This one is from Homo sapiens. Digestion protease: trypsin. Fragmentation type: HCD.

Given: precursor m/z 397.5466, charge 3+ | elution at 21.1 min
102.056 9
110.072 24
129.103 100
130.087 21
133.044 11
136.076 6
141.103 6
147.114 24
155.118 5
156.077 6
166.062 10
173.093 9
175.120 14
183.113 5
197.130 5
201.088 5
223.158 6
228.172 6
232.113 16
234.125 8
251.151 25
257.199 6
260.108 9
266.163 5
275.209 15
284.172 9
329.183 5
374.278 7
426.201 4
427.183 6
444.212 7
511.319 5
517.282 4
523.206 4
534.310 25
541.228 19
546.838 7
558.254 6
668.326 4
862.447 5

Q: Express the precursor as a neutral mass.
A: 1189.618 Da, calculated as (m/z − 1.00728) × 3.

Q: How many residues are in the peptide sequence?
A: Residues: 10.

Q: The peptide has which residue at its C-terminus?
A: K (lysine).

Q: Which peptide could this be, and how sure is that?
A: KAEDNVC(+57.02)VKK, probability 0.99

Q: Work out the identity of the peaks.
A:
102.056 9 imm. E
110.072 24 ?
129.103 100 y1-H2O
130.087 21 y1-NH3
133.044 11 imm. C(cam)
136.076 6 ?
141.103 6 ?
147.114 24 y1
155.118 5 ?
156.077 6 ?
166.062 10 ?
173.093 9 ?
175.120 14 ?
183.113 5 b2-NH3
197.130 5 ?
201.088 5 ?
223.158 6 ?
228.172 6 ?
232.113 16 ?
234.125 8 ?
251.151 25 ?
257.199 6 y2-H2O
260.108 9 ?
266.163 5 ?
275.209 15 y2
284.172 9 ?
329.183 5 b3
374.278 7 y3
426.201 4 b4-H2O
427.183 6 b4-NH3
444.212 7 b4
511.319 5 ?
517.282 4 y4-NH3
523.206 4 ?
534.310 25 y4
541.228 19 b5-NH3
546.838 7 ?
558.254 6 b5
668.326 4 ?
862.447 5 y7

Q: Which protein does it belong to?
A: Proliferation marker protein Ki-67 (MKI67, P46013), residues 3235 to 3244.

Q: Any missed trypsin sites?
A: 2 skipped, after K1 and K9.

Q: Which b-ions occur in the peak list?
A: b3, b4 and b5.